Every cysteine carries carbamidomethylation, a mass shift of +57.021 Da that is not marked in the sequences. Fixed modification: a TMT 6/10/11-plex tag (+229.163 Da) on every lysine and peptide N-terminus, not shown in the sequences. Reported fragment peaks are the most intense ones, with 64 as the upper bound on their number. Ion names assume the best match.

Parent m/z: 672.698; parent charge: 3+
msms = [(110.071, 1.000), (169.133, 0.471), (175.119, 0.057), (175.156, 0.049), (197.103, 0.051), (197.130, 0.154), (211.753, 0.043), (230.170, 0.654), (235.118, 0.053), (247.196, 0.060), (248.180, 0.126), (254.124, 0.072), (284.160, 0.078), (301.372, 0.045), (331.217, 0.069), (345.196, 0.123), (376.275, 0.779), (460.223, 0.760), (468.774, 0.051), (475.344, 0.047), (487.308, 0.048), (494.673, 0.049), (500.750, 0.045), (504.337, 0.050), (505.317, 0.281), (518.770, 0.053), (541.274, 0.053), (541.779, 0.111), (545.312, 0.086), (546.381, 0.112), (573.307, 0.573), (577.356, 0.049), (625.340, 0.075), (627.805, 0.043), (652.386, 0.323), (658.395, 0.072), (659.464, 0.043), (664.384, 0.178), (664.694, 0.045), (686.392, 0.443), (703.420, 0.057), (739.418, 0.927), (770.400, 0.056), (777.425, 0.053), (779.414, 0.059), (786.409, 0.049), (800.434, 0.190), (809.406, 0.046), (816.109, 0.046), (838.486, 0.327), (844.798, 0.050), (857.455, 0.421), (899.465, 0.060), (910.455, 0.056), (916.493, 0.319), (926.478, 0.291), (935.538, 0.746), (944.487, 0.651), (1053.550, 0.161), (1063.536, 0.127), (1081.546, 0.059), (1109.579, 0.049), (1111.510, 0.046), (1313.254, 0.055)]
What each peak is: 376.275 is y1 +K | 505.317 is y2 +E | 652.386 is y3 +F | 739.418 is y4 +S | 838.486 is y5 +V | 935.538 is y6 +P | 345.196 is b1 +D | 460.223 is b2 +D | 573.307 is b3 +I | 686.392 is b4 +L | 800.434 is b5 +N | 857.455 is b6 +G | 944.487 is b7 +S | 1081.546 is b8 +H | 541.274 is b8++ | 487.308 is y2-H2O | 926.478 is b7-H2O | 1063.536 is b8-H2O | 545.312 is a3 | 658.395 is a4 | 916.493 is a7 | 1053.550 is a8 | 169.133 is int. PV-CO | 197.130 is int. PV | 235.118 is int. HP | 284.160 is int. PVS | 110.071 is imm(H) | 230.170 is whole tag
Interpretation: DDILNGSHPVSFEK (prob. 0.99)
PTMs: only the fixed ones
Chemical formula: C84[13C]8H144N20[15N]2O28
Calculated mass: 2015.0730 Da
Bonds covered: 13 of 13
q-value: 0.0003
Protein match: Talin-2 (Tln2, Q71LX4)
Residues: 223-236
Taxon: Mus musculus
Neutral mass: 2015.072 Da

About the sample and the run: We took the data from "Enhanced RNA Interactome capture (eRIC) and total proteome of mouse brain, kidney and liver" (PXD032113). Material from Mus musculus was analysed. Experimental condition: strain: C57BL/6J; genotype: wild type. Protease for the digest: trypsin. The peptides were measured on Orbitrap Fusion Lumos.